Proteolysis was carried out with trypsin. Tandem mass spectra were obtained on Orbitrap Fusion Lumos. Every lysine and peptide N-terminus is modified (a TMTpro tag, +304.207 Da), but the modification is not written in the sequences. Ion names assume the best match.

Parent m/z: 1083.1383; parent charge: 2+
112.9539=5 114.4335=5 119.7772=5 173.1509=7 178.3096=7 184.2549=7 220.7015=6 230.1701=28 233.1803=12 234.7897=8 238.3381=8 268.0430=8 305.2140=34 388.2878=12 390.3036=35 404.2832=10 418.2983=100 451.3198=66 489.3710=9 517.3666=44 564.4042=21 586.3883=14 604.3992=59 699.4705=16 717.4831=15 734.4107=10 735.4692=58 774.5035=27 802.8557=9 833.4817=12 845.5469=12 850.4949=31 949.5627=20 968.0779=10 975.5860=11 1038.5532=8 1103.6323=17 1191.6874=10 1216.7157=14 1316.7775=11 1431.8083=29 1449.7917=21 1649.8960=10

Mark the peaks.
451.32: y1 +K, 564.40: y2 +L, 735.47: y4 +GN, 850.49: y5 +D, 949.56: y6 +V, 1191.69: y8 +EI, 418.30: b1 +L, 517.37: b2 +V, 604.40: b3 +S, 717.48: b4 +I, 774.50: b5 +G, 845.55: b6 +A, 1103.63: b8 +EE, 1216.72: b9 +I, 586.39: b3-18, 699.47: b4-18, 390.30: a1, 489.37: a2, 305.21: cleaved tag

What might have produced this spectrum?
1. LVSIGAEEIVDGNLK [99%]

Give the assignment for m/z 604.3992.
For m/z 604.3992, the assignment is b3: the first 3 residues (LVS), charge 1+.

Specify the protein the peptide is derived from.
Alpha-actinin-3 (Actn3, O88990), residues 120 to 134.